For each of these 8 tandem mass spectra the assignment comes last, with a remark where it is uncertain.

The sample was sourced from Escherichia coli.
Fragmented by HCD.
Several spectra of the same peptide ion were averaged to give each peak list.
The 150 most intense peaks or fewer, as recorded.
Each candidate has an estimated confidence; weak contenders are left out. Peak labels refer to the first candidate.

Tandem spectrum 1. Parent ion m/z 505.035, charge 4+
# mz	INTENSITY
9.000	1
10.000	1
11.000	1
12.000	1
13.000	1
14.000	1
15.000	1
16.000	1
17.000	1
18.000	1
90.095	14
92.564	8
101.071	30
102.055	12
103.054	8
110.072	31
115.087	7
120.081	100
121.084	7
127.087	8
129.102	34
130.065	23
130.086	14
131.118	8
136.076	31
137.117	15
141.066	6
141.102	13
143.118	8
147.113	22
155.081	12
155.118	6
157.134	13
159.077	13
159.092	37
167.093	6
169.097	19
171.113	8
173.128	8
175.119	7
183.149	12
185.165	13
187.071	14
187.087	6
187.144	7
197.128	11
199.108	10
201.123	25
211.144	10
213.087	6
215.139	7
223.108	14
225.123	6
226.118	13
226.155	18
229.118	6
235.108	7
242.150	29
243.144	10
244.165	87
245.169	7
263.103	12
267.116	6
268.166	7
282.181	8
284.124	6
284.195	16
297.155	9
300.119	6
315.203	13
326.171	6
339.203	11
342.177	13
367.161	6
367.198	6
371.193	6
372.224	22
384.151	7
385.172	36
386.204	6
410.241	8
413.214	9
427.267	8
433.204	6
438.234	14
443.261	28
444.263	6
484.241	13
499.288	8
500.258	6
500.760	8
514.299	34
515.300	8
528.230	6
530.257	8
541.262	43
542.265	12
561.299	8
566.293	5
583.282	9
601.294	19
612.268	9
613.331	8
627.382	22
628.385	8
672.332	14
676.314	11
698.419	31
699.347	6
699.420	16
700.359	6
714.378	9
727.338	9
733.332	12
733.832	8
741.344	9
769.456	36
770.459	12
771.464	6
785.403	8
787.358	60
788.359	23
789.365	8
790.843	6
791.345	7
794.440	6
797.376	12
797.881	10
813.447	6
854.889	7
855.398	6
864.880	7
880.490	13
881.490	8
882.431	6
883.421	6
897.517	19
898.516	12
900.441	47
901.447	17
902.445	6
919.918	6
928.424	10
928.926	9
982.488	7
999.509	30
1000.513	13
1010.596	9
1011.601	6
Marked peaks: 147.113 = y1+ +K | 244.165 = y2+ +P | 315.203 = y3+ +A | 372.224 = y4+ +G | 443.261 = y5+ +A | 514.299 = y6+ +A | 627.382 = y7+ +I | 698.419 = y8+ +A | 769.456 = y9+ +A | 897.517 = y10+ +Q | 1010.596 = y11+ +L | 187.071 = b2+ +DA | 129.102 = y1-H2O+ | 130.086 = y1-NH3+ | 226.155 = y2-H2O+ | 880.490 = y10-NH3+ | 384.151 = b4-H2O+ | 159.077 = a2+ | 226.118 = internal GAP | 297.155 = internal AGAP | 371.193 = internal AADI | 101.071 = immonium Q | 245.169 = y2+ isotope | 444.263 = y5+ isotope | 515.300 = y6+ isotope | 628.385 = y7+ isotope | 699.420 = y8+ isotope | 770.459 = y9+ isotope | 771.464 = y9+ 2nd isotope | 881.490 = y10-NH3+ isotope | 898.516 = y10+ isotope | 1011.601 = y11+ isotope
Peptide matches:
1. DATNK(+8)AADIVLQAAIAAGAPK (prob. 99%)
Order not fixed by the main ion series: D1-A2, T3-V10

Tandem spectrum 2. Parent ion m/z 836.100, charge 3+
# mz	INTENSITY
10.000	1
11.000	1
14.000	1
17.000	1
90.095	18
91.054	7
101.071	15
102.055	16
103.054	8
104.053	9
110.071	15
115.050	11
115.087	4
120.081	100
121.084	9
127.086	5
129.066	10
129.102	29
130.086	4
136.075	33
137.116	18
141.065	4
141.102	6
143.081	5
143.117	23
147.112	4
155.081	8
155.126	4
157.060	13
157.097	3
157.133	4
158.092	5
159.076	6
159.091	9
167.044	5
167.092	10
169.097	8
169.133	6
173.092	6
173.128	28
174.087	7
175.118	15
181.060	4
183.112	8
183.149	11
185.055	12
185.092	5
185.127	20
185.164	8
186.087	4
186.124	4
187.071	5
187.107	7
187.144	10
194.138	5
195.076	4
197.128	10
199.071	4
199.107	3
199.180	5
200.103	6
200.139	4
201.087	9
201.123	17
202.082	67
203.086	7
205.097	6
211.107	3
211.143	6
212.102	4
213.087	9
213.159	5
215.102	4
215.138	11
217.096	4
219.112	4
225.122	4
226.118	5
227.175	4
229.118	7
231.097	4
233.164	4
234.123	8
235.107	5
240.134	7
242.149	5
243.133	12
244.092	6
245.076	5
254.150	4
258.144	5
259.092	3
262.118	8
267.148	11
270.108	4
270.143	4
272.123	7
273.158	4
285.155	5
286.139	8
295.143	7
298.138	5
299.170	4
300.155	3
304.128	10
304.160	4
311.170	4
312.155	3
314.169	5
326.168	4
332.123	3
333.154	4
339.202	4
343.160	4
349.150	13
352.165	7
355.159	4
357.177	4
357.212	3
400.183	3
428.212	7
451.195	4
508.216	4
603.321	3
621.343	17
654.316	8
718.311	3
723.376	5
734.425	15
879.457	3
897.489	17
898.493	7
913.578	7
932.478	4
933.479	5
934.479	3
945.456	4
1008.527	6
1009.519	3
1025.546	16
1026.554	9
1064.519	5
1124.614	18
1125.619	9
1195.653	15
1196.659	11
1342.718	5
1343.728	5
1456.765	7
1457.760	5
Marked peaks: 185.127 = y1+ +R(+10) | 314.169 = y2+ +E | 428.212 = y3+ +N | 621.343 = y5+ +GK(+8) | 734.425 = y6+ +L | 897.489 = y7+ +Y | 1025.546 = y8+ +Q | 1124.614 = y9+ +V | 1195.653 = y10+ +A | 1342.718 = y11+ +F | 1456.765 = y12+ +N | 202.082 = b2+ +SN | 349.150 = b3+ +F | 1008.527 = y8-NH3+ | 185.055 = b2-NH3+ | 332.123 = b3-NH3+ | 174.087 = a2+ | 272.123 = internal VDG | 285.155 = internal GLN | 286.139 = internal DGL | 299.170 = internal AVQ | 333.154 = internal NFA | 352.165 = internal FFG | 400.183 = internal DGLN | 101.071 = immonium Q | 102.055 = immonium E | 120.081 = immonium F | 136.075 = immonium Y | 121.084 = immonium F isotope | 203.086 = b2+ isotope | 898.493 = y7+ isotope | 1009.519 = y8-NH3+ isotope | 1026.554 = y8+ isotope | 1125.619 = y9+ isotope | 1196.659 = y10+ isotope | 1343.728 = y11+ isotope | 1457.760 = y12+ isotope
Peptide matches:
1. SNFFGLVDGLNFAVQYLGK(+8)NER(+10) (prob. 99%)
Order not fixed by the main ion series: S1-N2, F4-L10, G18-K19

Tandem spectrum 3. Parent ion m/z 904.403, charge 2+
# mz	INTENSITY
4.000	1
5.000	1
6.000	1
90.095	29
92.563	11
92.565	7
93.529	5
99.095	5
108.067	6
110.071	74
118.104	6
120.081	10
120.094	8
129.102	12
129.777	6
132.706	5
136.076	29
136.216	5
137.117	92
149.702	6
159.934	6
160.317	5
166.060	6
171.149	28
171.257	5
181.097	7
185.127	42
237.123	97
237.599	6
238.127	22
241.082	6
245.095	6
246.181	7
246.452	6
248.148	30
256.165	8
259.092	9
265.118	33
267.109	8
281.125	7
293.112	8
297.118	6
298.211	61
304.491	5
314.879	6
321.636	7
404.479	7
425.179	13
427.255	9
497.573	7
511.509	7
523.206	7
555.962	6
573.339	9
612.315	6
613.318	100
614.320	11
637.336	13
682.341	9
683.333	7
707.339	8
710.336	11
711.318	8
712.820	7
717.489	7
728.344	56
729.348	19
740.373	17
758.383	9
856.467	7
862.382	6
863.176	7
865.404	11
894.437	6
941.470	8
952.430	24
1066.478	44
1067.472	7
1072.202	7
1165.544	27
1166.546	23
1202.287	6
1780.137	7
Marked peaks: 265.118 = b2+ +TY | 523.206 = b4+ +EE | 865.404 = b7+ +K(deam)VN | 952.430 = b8+ +S | 237.123 = a2+ | 110.071 = immonium H | 136.076 = immonium Y | 238.127 = a2+ isotope
Peptide matches:
1. TYEEK(deam)VNSHN(deam)GEELR(cit) (prob. 45%)
2. TYEEK(deam)VN(deam)SHN(deam)GEELR (prob. 40%)
The peaks do not settle the modification site.

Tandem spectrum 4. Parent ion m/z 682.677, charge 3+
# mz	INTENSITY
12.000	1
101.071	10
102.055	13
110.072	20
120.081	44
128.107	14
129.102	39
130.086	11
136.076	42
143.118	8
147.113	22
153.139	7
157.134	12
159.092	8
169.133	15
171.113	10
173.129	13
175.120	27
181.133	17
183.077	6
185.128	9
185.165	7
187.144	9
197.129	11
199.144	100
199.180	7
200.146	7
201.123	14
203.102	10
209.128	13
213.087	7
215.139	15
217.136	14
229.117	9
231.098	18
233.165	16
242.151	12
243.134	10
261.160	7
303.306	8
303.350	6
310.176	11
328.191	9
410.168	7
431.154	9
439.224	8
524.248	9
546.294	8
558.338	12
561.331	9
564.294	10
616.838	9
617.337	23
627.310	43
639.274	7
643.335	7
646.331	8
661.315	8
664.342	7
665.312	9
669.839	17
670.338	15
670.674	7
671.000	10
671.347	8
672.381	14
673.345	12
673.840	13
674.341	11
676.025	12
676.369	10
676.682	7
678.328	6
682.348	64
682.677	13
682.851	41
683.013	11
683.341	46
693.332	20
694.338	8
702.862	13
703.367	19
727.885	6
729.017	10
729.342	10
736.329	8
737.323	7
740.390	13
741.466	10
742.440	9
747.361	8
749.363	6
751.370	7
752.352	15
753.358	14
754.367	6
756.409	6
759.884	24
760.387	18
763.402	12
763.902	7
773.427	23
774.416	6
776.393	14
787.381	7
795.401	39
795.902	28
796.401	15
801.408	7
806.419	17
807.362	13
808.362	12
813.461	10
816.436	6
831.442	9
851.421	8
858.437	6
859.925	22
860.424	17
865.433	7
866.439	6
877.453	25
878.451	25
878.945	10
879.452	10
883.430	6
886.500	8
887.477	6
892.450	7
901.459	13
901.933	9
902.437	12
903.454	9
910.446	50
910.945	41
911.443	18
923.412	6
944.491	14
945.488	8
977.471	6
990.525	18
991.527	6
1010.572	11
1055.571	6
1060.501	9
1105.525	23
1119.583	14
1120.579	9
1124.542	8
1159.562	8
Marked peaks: 147.113 = y1+ +K | 564.294 = y4+ +NM(ox)R | 693.332 = y5+ +E | 806.419 = y6+ +I | 877.453 = y7+ +A | 1119.583 = y9+ +EL | 616.838 = y10++ +I | 702.862 = y12++ +GD | 759.884 = y13++ +N | 795.401 = y14++ +A | 859.925 = y15++ +E | 910.446 = y16++ +T | 328.191 = b3+ +(ac)-ALT | 129.102 = y1-H2O+ | 130.086 = y1-NH3+ | 813.461 = y7-CH4SO+ | 1055.571 = y9-CH4SO+ | 727.885 = y13-CH4SO++ | 751.370 = y13-NH3++ | 763.402 = y14-CH4SO++ | 878.451 = y16-CH4SO++ | 901.933 = y16-NH3++ | 209.128 = b2-H2O+ | 310.176 = b3-H2O+ | 199.144 = a2+ | 682.677 = precursor+++ | 102.055 = immonium E | 200.146 = a2+ isotope | 683.013 = precursor+++ isotope | 694.338 = y5+ isotope | 703.367 = y12++ isotope | 760.387 = y13++ isotope | 763.902 = y14-CH4SO++ isotope | 795.902 = y14++ isotope | 796.401 = y14++ 2nd isotope | 860.424 = y15++ isotope | 878.945 = y16-CH4SO++ isotope | 879.452 = y16-CH4SO++ 2nd isotope | 902.437 = y16-NH3++ isotope | 910.945 = y16++ isotope | 911.443 = y16++ 2nd isotope | 1120.579 = y9+ isotope
Peptide matches:
1. (ac)-ALTEANGDIELAIENM(ox)RK (prob. 99%)
Order not fixed by the main ion series: A1-L2, G7-D8, E10-L11, N15-R17

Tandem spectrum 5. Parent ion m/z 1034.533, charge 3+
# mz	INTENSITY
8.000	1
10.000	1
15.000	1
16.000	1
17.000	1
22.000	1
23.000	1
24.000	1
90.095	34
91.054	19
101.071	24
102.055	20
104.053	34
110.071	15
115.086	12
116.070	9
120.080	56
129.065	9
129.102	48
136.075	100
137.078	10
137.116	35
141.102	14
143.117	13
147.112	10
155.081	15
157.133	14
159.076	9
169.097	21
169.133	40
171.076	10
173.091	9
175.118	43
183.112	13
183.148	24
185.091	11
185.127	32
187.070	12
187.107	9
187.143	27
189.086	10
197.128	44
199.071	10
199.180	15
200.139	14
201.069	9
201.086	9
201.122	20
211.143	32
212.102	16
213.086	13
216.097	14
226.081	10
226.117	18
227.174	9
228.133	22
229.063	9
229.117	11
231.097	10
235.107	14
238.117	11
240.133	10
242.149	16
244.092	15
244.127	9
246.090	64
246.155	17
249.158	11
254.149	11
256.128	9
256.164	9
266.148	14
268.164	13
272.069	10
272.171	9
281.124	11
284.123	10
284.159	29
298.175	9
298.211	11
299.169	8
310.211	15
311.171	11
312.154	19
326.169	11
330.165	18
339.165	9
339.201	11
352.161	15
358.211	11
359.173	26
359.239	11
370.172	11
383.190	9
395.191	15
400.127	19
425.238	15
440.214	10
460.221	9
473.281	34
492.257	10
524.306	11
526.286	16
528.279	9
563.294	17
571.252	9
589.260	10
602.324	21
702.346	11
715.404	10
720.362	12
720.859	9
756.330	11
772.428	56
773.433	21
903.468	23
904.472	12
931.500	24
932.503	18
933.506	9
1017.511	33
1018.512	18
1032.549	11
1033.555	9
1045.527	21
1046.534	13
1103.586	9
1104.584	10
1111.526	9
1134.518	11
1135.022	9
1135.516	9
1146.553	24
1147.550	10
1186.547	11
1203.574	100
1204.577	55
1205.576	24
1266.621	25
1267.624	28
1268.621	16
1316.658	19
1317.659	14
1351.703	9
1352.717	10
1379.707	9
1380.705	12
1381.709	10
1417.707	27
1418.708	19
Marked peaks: 175.118 = y1+ +R | 246.155 = y2+ +A | 359.239 = y3+ +L | 473.281 = y4+ +N | 602.324 = y5+ +E | 715.404 = y6+ +L | 358.211 = y6++ | 772.428 = y7+ +G | 903.468 = y8+ +M | 1017.511 = y9+ +N | 1146.553 = y10+ +E | 1203.574 = y11+ +G | 1316.658 = y12+ +L | 1417.707 = y13+ +T | 246.090 = b2+ +MN | 359.173 = b3+ +L | 460.221 = b4+ +T | 589.260 = b5+ +E | 702.346 = b6+ +L | 1186.547 = y11-NH3+ | 229.063 = b2-NH3+ | 571.252 = b5-H2O+ | 266.148 = internal PVS-H2O | 284.159 = internal PVS | 298.175 = internal TPV | 299.169 = internal NLA | 312.154 = internal SEL-H2O | 330.165 = internal SEL | 526.286 = internal PVSEL | 102.055 = immonium E | 104.053 = immonium M | 773.433 = y7+ isotope | 904.472 = y8+ isotope | 1018.512 = y9+ isotope | 1147.550 = y10+ isotope | 1204.577 = y11+ isotope | 1205.576 = y11+ 2nd isotope | 1317.659 = y12+ isotope | 1418.708 = y13+ isotope
Peptide matches:
1. MNLTELKN(deam)TPVSELITLGENMGLENLAR (prob. 99%)
Order not fixed by the main ion series: M1-N2, K7-I15

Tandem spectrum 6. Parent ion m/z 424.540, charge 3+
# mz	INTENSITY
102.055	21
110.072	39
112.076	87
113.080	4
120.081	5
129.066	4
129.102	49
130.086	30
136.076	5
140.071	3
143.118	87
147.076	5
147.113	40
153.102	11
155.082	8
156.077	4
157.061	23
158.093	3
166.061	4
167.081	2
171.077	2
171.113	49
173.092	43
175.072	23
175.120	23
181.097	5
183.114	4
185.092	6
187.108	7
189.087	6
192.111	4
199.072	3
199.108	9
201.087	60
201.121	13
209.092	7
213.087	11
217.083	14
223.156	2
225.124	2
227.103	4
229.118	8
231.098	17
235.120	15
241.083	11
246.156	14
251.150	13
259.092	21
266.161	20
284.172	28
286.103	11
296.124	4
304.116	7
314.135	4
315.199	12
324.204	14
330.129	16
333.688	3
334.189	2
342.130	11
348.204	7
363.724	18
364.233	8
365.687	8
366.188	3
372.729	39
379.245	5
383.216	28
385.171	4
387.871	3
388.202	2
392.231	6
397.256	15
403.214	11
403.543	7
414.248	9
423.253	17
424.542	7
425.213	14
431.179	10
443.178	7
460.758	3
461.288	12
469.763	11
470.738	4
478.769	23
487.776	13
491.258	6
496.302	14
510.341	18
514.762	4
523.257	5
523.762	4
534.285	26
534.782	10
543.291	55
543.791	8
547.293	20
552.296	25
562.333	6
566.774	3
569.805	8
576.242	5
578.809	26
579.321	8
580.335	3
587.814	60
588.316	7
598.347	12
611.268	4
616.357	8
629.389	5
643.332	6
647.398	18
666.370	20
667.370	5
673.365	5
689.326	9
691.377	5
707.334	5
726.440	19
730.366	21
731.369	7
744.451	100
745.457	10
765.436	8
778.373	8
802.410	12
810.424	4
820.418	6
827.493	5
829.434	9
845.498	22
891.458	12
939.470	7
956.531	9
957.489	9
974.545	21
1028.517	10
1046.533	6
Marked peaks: 175.120 = y1+ +R | 246.156 = y2+ +A | 383.216 = y3+ +H | 192.111 = y3++ | 496.302 = y4+ +I | 643.332 = y5+ +M(ox) | 730.366 = y6+ +S | 365.687 = y6++ | 829.434 = y7+ +V | 185.092 = b2+ +PS | 314.135 = b3+ +S(ac) | 443.178 = b4+ +E | 158.093 = y1-NH3+ | 666.370 = y6-CH4SO+ | 333.688 = y6-CH4SO++ | 765.436 = y7-CH4SO+ | 470.738 = y8-H2O++ | 167.081 = b2-H2O+ | 296.124 = b3-H2O+ | 611.268 = b6-H2O+ | 403.214 = precursor-CH4SO+++ | 424.542 = precursor+++ | 102.055 = immonium E | 110.072 = immonium H | 334.189 = y6-CH4SO++ isotope | 366.188 = y6++ isotope | 403.543 = precursor-CH4SO+++ isotope | 667.370 = y6-CH4SO+ isotope | 731.369 = y6+ isotope
Peptide matches:
1. PSS(ac)EVSM(ox)IHAR (prob. 90%)
Order not fixed by the main ion series: P1-S2

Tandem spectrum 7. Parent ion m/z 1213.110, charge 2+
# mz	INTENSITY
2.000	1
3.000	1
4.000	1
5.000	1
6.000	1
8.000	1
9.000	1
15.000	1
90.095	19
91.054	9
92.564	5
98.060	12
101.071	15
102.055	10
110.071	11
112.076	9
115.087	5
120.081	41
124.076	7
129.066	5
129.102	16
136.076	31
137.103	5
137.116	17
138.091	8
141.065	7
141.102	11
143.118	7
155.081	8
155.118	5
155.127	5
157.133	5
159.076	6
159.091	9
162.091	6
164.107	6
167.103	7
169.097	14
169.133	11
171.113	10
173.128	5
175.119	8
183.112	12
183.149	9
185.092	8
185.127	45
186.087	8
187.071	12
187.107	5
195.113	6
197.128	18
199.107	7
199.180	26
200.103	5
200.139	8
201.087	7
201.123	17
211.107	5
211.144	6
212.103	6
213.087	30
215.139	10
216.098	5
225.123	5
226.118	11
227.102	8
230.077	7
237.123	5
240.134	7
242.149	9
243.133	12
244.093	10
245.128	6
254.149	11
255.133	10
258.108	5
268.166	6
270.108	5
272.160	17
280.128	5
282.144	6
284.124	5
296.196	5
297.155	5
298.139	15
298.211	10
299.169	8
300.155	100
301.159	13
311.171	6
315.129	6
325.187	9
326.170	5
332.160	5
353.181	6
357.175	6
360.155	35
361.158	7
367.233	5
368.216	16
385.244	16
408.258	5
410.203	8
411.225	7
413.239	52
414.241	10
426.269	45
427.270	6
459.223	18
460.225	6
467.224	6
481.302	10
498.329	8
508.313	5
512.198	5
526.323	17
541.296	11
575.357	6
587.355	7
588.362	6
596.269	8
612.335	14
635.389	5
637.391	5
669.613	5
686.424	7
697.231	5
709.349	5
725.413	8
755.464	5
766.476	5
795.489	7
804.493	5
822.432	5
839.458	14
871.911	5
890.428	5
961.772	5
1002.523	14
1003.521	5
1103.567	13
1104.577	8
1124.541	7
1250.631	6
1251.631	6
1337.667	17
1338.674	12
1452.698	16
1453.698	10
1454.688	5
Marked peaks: 187.071 = b2+ +AD | 300.155 = b3+ +I | 413.239 = b4+ +L | 526.323 = b5+ +L | 282.144 = b3-H2O+ | 508.313 = b5-H2O+ | 159.076 = a2+ | 272.160 = a3+ | 385.244 = a4+ | 498.329 = a5+ | 299.169 = internal NLA | 315.129 = internal ADQ | 357.175 = internal DQL | 101.071 = immonium Q | 120.081 = immonium F | 136.076 = immonium Y | 301.159 = b3+ isotope | 414.241 = b4+ isotope
Peptide matches:
1. ADILLLDNIDSF(deam)TYNLADQLR(cit) (prob. 30%)
2. ADILLLDN(deam)IDSF(deam)TYNLADQLR (prob. 10%)
3. ADILLLDNIDSF(deam)TYNLADQ(deam)LR (prob. 10%)
4. ADILLLDNIDSF(deam)TYN(deam)LADQLR (prob. 5%)
The peaks do not settle the modification site.

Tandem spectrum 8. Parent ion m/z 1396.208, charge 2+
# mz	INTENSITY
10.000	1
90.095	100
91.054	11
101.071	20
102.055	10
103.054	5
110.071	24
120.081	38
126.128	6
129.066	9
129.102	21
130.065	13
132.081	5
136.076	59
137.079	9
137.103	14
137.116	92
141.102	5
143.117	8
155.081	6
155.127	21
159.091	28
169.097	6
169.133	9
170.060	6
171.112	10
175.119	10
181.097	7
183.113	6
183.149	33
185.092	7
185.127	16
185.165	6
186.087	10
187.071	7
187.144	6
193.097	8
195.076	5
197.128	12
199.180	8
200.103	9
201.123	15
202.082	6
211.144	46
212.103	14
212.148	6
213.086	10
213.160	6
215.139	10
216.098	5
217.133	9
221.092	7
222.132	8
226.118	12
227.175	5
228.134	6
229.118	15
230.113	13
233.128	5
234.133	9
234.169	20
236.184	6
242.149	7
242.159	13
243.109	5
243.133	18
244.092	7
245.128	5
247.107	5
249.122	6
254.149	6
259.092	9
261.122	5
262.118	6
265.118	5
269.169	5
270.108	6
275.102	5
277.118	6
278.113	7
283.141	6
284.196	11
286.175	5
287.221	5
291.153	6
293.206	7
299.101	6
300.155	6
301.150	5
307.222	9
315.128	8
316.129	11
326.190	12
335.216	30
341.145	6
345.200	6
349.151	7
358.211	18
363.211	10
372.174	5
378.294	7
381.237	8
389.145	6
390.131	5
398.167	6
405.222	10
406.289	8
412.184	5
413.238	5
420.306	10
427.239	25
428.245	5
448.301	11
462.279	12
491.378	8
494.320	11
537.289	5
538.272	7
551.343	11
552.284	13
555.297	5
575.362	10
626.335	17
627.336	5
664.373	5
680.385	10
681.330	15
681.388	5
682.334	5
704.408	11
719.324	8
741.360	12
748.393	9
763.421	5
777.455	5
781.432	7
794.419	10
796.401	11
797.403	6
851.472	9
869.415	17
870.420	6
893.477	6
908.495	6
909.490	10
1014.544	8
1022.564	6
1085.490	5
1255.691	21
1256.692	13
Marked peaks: 155.127 = y1+ +K(+8) | 242.159 = y2+ +S | 405.222 = y3+ +Y | 552.284 = y4+ +F | 681.330 = y5+ +E | 794.419 = y6+ +I | 893.477 = y7+ +V | 236.184 = b2+ +VK(+8) | 293.206 = b3+ +G | 406.289 = b4+ +L | 777.455 = b7+ +IEE | 908.495 = b8+ +M | 137.116 = y1-H2O+ | 378.294 = a4+ | 102.055 = immonium E | 120.081 = immonium F | 136.076 = immonium Y | 137.079 = immonium Y isotope | 682.334 = y5+ isotope
Peptide matches:
1. VK(+8)GLIEEMASAYEDPKEVIEFYSK(+8) (prob. 90%)
Order not fixed by the main ion series: V1-K2, I5-E7, A9-E17